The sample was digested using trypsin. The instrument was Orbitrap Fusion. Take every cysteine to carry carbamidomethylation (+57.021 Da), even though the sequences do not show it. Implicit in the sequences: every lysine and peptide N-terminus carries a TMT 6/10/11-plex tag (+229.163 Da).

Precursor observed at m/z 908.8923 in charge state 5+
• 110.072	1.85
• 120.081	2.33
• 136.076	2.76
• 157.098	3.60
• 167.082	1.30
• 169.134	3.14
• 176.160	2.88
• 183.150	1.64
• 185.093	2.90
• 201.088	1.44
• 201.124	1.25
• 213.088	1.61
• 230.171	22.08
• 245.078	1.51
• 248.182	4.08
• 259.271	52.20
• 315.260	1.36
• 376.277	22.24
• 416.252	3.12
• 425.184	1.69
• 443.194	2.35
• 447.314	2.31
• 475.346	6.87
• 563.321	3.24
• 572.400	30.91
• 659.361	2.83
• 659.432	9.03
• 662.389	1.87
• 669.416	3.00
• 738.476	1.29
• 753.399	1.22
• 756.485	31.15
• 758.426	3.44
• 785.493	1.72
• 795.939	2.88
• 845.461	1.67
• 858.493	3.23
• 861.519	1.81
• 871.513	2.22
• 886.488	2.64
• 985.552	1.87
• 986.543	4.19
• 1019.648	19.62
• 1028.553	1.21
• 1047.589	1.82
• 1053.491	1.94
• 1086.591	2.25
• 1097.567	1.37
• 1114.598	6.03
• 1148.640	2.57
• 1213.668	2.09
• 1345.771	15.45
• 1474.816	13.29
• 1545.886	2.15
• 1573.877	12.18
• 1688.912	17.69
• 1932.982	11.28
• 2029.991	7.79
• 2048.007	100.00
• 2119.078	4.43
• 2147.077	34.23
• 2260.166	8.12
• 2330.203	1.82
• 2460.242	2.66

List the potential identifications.
WFVKPNDEVDEDDVLAEVQNDKAVVEIPSPVK
P(correct): 90%

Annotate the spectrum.
y1+ 376.28, y2+ 475.35, y3+ 572.40, y4+ 659.43, y5+ 756.49, b1+ 416.25, b2+ 563.32, b3+ 662.39, b4+ 1019.65, b7+ 1345.77, b8+ 1474.82, b9+ 1573.88, b10+ 1688.91, b12+ 1932.98, b13+ 2048.01, b14+ 2147.08, b15+ 2260.17, b17+ 2460.24, y5-H2O+ 738.48, b13-H2O+ 2029.99, a9+ 1545.89, a14+ 2119.08, int PS-CO 157.10, int PS-H2O 167.08, int PS 185.09, int AE 201.09, int DE 245.08, immonium F 120.08, intact tag 230.17

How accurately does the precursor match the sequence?
Against the calculated m/z of 908.8985, the error is -6.8 ppm.

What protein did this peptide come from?
Dihydrolipoyllysine-residue acetyltransferase component of pyruvate dehydrogenase complex (pdhC, P21883), residues 22 to 53.

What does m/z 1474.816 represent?
The ion at m/z 1474.816 is b8+, corresponding to the first 8 residues (WFVKPNDE), charge 1+.

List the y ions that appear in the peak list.
y1, y2, y3, y4 and y5.